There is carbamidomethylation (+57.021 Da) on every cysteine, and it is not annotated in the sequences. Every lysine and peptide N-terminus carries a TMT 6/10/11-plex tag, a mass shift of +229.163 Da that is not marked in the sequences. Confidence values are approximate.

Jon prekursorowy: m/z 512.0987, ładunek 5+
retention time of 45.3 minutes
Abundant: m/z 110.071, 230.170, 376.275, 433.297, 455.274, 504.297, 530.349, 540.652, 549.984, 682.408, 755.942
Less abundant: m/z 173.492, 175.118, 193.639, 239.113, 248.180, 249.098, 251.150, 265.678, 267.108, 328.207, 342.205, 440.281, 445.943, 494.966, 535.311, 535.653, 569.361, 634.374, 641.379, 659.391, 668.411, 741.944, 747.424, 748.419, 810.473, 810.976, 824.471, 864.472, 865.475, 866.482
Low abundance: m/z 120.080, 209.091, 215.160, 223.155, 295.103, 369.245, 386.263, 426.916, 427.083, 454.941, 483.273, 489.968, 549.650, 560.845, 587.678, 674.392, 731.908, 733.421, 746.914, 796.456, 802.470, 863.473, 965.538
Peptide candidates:
  RAPEPKPEFHIHEPGK, 0.99
Modified residues: only the fixed ones
Calculated monoisotopic mass: 2555.4581 Da
Error: -0.4 ppm
Explained intensity: 65%
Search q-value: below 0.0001
Residues the ladder does not order: A2-E4, P5-K6, P7-E8
Fragment ions: 376.275: y_1, 433.297: y_2, 530.349: y_3, 265.678: y_3^2, 659.391: y_4, 796.456: y_5, 455.274: y_6^2, 193.639: b_1^2, 342.205: b_4^2, 569.361: b_6^2, 682.408: b_8^2, 755.942: b_9^2, 504.297: b_9^3, 824.471: b_10^2, 549.984: b_10^3, 587.678: b_11^3, 641.379: y_4-H2O, 440.281: b_2-NH3, 560.845: b_6-NH3^2, 747.424: b_9-NH3^2, 223.155: HI-CO internal, 239.113: HE-CO internal, 249.098: HE-H2O internal, 251.150: HI internal, 267.108: HE internal, 965.538: PKPEFH internal, 110.071: imm H, 120.080: imm F, 230.170: tag ion

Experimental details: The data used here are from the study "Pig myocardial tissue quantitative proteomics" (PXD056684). The sample material stems from Sus scrofa domesticus. The study asks how low cumulative doses of doxorubicin affect the myocardium of pigs with pre-existing left ventricular pressure overload from aortic banding. Sixteen pigs were split into control, doxorubicin, banding and banding plus doxorubicin groups, and the heart tissue was analysed by TMT10plex quantitative proteomics, with groups mixed within each multiplex run. Sample conditions: strain: Large White; material: myocardial tissue. The protein sample was treated with trypsin for digestion. Recorded with HCD fragmentation (instrument: Orbitrap Fusion).